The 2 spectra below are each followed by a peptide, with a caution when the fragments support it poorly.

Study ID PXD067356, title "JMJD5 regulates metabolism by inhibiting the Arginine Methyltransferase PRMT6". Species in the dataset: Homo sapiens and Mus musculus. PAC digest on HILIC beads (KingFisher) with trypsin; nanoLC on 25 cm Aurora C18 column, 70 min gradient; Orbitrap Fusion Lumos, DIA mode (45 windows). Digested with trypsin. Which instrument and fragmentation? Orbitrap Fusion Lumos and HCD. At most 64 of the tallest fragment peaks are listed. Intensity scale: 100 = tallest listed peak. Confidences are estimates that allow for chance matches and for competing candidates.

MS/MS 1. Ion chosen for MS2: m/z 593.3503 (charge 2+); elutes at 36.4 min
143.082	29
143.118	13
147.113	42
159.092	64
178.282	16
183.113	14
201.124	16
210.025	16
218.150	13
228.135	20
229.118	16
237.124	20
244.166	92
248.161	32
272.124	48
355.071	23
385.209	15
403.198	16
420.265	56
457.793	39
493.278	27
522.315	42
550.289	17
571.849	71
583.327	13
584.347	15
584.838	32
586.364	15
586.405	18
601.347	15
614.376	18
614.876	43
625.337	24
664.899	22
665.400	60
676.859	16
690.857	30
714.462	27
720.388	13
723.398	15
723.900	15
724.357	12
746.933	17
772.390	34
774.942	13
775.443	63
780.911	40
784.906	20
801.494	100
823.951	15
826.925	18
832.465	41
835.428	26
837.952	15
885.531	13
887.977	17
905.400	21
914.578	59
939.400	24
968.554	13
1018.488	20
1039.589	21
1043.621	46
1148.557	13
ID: (carb)-VELSQLRVAK, 80% or something unlisted, 20%
Peak identities:
147.113 → y1
218.150 → y2
586.405 → y5
714.462 → y6
801.494 → y7
914.578 → y8
457.793 → y8(2+)
1043.621 → y9
522.315 → y9(2+)
143.082 → b1
272.124 → b2
385.209 → b3
968.554 → b8
1039.589 → b9
201.124 → y2-NH3
584.347 → parent-H2O(2+)
584.838 → parent-NH3(2+)

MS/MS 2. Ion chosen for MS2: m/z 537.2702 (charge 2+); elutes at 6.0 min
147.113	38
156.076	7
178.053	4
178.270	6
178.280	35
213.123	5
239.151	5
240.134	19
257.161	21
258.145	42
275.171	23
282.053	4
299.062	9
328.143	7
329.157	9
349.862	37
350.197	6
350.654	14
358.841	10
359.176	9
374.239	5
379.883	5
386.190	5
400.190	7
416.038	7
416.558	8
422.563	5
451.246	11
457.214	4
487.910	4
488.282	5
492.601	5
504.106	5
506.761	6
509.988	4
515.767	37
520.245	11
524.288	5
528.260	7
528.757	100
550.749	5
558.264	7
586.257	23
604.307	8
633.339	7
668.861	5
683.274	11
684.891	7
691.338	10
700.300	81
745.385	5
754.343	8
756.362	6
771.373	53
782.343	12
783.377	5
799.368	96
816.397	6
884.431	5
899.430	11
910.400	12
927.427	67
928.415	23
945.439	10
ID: (carb)-ERQENVQK, 60% or something unlisted, 40%
Peak identities:
147.113 → y1
275.171 → y2
374.239 → y3
488.282 → y4
745.385 → y6
451.246 → y7(2+)
329.157 → b2
457.214 → b3
586.257 → b4
700.300 → b5
350.654 → b5(2+)
799.368 → b6
400.190 → b6(2+)
927.427 → b7
257.161 → y2-H2O
258.145 → y2-NH3
683.274 → b5-NH3
782.343 → b6-NH3
910.400 → b7-NH3
558.264 → a4
771.373 → a6
899.430 → a7
528.260 → parent-H2O(2+)
528.757 → parent-NH3(2+)